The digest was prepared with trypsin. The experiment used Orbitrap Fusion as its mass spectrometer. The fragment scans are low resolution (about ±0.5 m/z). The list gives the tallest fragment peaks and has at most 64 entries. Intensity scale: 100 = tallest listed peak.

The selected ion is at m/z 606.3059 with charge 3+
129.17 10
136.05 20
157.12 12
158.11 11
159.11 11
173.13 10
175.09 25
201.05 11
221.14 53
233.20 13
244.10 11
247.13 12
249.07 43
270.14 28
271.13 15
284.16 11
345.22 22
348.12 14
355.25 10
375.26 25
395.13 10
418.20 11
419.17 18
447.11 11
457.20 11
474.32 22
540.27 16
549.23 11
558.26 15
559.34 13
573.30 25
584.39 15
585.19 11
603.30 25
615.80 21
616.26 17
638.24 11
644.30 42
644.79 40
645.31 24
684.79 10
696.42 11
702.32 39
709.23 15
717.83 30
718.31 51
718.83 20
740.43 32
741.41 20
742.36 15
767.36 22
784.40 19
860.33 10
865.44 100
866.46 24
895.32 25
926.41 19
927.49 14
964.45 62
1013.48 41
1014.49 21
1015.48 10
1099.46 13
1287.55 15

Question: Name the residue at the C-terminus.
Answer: R = arginine.

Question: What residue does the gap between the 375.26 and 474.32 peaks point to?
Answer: The match is valine (V): gap 99.06, residue mass 99.07.

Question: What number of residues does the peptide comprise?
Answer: 17 amino acid residues.

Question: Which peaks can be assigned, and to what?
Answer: 175.09 (y1), 375.26 (y3), 474.32 (y4), 603.30 (y5), 740.43 (y6), 926.41 (y8), 1013.48 (y9), 615.80 (y11++), 1287.55 (y12), 644.79 (y12++), 718.31 (y13++), 157.12 (b2), 270.14 (b3), 129.17 (a2), 355.25 (a4), 741.41 (y6 isotope), 927.49 (y8 isotope), 1014.49 (y9 isotope)

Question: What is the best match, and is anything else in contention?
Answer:
1. VGLLFGGC(cam)SGEHEVSIR [confident, 99%]

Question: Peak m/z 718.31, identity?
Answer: m/z 718.31 is assigned as y13++, that is, the last 13 residues (FGGCSGEHEVSIR), charge 2+.